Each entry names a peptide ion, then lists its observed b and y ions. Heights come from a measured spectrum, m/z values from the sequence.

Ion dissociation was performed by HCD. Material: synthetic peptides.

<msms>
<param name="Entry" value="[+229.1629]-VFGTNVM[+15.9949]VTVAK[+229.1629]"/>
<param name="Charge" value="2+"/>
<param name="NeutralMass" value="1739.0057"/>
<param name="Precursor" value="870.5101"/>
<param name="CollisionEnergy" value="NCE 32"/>
<mz_values>329.239 376.276 447.313 476.307 533.328 546.381 634.376 647.429 706.394 746.497 748.419 847.488 893.533 994.523 1093.591 1106.644 1194.639 1264.713 1293.707 1364.745 1411.782</mz_values>
<intensity_values>63 100 48 29 14 22 12 32 5 16 34 42 6 10 10 6 5 6 7 11 8</intensity_values>
<label>"b1" "y1" "y2" "b2" "b3" "y3" "b4" "y4" "y11(2+)" "y5" "b5" "b6" "y6" "b7" "b8" "y8" "b9" "y10" "b10" "b11" "y11"</label>
</msms>

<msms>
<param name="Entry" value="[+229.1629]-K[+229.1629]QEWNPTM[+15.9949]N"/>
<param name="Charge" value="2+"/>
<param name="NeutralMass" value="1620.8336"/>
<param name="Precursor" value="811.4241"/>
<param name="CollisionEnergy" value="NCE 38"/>
<mz_values>133.061 280.096 381.144 478.197 515.808 572.829 587.428 621.356 671.880 715.487 844.529 1030.609 1144.651 1241.704</mz_values>
<intensity_values>3 18 6 14 22 100 15 16 19 9 21 9 36 1</intensity_values>
<label>"y1" "y2" "y3" "y4" "b4(2+)" "b5(2+)" "b1" "b6(2+)" "b7(2+)" "b2" "b3" "b4" "b5" "b6"</label>
</msms>

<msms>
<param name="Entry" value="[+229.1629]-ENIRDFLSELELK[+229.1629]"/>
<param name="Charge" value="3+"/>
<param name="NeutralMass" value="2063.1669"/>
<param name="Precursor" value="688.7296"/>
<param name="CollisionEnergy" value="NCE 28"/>
<mz_values>245.184 359.213 371.724 376.276 429.238 489.360 502.772 559.314 602.830 618.402 667.351 723.893 731.486 788.414 844.956 860.529 947.561 1207.714</mz_values>
<intensity_values>3 8 15 54 100 40 6 13 11 34 67 35 27 32 12 7 7 9</intensity_values>
<label>"y2(2+)" "b1" "b4(2+)" "y1" "b5(2+)" "y2" "b6(2+)" "b7(2+)" "b8(2+)" "y3" "b9(2+)" "b10(2+)" "y4" "b11(2+)" "b12(2+)" "y5" "y6" "y8"</label>
</msms>

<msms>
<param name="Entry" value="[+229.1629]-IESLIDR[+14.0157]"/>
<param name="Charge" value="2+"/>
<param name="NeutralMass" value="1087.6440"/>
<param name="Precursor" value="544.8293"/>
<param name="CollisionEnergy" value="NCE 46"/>
<mz_values>189.135 304.162 343.254 417.246 472.297 530.330 559.329 617.362 672.413 746.404 785.497 900.524</mz_values>
<intensity_values>100 5 12 2 14 2 23 6 9 4 1 2</intensity_values>
<label>"y1" "y2" "b1" "y3" "b2" "y4" "b3" "y5" "b4" "y6" "b5" "b6"</label>
</msms>

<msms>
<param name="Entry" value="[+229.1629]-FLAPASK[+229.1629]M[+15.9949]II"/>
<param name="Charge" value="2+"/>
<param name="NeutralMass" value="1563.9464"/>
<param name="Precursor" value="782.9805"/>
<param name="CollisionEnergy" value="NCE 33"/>
<mz_values>377.239 490.323 502.804 561.360 587.373 660.891 717.433 729.450 1004.601 1075.638 1188.722</mz_values>
<intensity_values>60 64 4 100 20 20 24 8 28 12 8</intensity_values>
<label>"b1" "b2" "y7(2+)" "b3" "b7(2+)" "b8(2+)" "b9(2+)" "b5" "y7" "y8" "y9"</label>
</msms>

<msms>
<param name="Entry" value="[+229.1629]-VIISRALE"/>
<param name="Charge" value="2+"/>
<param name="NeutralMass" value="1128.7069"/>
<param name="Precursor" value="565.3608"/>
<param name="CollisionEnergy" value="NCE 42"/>
<mz_values>148.060 261.145 329.239 332.182 399.774 435.292 442.323 488.283 491.834 555.407 575.315 642.439 688.399 798.540 801.483</mz_values>
<intensity_values>23 21 78 4 75 18 100 7 11 83 18 27 24 6 46</intensity_values>
<label>"y1" "y2" "b1" "y3" "b5(2+)" "b6(2+)" "b2" "y4" "b7(2+)" "b3" "y5" "b4" "y6" "b5" "y7"</label>
</msms>

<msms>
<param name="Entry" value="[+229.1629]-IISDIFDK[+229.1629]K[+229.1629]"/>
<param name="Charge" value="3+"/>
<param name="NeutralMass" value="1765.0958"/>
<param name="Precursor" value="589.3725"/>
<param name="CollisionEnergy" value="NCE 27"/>
<mz_values>343.254 367.270 376.276 424.784 456.338 498.318 543.370 554.860 612.374 655.890 658.397 695.921 712.432 1033.577</mz_values>
<intensity_values>15 95 4 5 6 6 2 100 4 14 42 5 21 20</intensity_values>
<label>"b1" "y2(2+)" "y1" "y3(2+)" "b2" "y4(2+)" "b3" "y5(2+)" "y6(2+)" "y7(2+)" "b4" "b8(2+)" "y8(2+)" "b7"</label>
</msms>

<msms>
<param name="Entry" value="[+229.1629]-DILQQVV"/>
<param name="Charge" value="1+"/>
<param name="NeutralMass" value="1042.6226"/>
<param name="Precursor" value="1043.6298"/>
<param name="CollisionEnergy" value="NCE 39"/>
<mz_values>345.197 458.281 571.365 699.424 827.482</mz_values>
<intensity_values>100 50 28 17 6</intensity_values>
<label>"b1" "b2" "b3" "b4" "b5"</label>
</msms>

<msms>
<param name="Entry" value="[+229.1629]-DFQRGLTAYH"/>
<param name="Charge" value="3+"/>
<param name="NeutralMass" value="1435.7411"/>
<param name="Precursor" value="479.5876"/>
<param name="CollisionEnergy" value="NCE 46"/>
<mz_values>156.077 319.140 345.197 388.716 409.219 417.227 473.769 492.266 524.293 559.811 620.324 817.432 1047.578</mz_values>
<intensity_values>100 5 24 6 4 6 3 8 11 2 8 6 1</intensity_values>
<label>"y1" "y2" "b1" "b4(2+)" "y7(2+)" "b5(2+)" "b6(2+)" "b2" "b7(2+)" "b8(2+)" "b3" "y7" "b7"</label>
</msms>

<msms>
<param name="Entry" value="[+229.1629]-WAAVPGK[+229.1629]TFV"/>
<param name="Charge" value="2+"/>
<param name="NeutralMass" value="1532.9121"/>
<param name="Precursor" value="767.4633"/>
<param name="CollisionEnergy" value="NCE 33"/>
<mz_values>416.250 439.271 487.287 558.324 584.866 635.390 657.392 708.924 780.482 877.534 976.603 1047.640 1118.677</mz_values>
<intensity_values>32 3 25 51 13 16 72 18 6 100 13 10 16</intensity_values>
<label>"b1" "y6(2+)" "b2" "b3" "b7(2+)" "b8(2+)" "b4" "b9(2+)" "y5" "y6" "y7" "y8" "y9"</label>
</msms>

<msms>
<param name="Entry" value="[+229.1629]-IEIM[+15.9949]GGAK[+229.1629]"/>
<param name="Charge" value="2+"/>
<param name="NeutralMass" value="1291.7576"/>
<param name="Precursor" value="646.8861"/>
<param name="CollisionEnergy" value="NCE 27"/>
<mz_values>343.254 376.276 447.313 472.297 504.334 561.356 585.381 708.391 732.416 789.438 821.475 917.496 950.518</mz_values>
<intensity_values>100 42 7 81 13 53 53 31 20 4 26 8 25</intensity_values>
<label>"b1" "y1" "y2" "b2" "y3" "y4" "b3" "y5" "b4" "b5" "y6" "b7" "y7"</label>
</msms>

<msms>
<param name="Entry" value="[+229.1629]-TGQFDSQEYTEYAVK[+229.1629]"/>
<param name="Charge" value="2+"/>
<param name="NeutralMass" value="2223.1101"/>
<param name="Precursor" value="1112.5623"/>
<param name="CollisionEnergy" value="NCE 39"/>
<mz_values>331.218 376.276 388.239 475.344 516.298 546.381 663.366 709.445 778.393 838.487 865.425 939.535 993.484 1102.598 1122.526 1231.641 1285.590 1446.731 1515.680</mz_values>
<intensity_values>23 100 22 42 55 34 17 30 84 13 17 14 25 15 42 8 16 10 13</intensity_values>
<label>"b1" "y1" "b2" "y2" "b3" "y3" "b4" "y4" "b5" "y5" "b6" "y6" "b7" "y7" "b8" "y8" "b9" "y10" "b11"</label>
</msms>

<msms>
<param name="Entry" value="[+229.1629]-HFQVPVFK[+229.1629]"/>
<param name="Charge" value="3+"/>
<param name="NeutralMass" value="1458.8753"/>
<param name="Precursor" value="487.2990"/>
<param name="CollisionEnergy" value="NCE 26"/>
<mz_values>257.652 262.176 321.682 360.236 367.229 371.216 376.276 409.771 419.742 469.276 514.298 523.344 622.413 642.356 719.465 741.424 818.534 937.546</mz_values>
<intensity_values>1 2 100 62 8 37 13 4 5 2 13 68 18 44 93 53 3 1</intensity_values>
<label>"b2(2+)" "y2(2+)" "b3(2+)" "y4(2+)" "b1" "b4(2+)" "y1" "y5(2+)" "b5(2+)" "b6(2+)" "b2" "y2" "y3" "b3" "y4" "b4" "y5" "b6"</label>
</msms>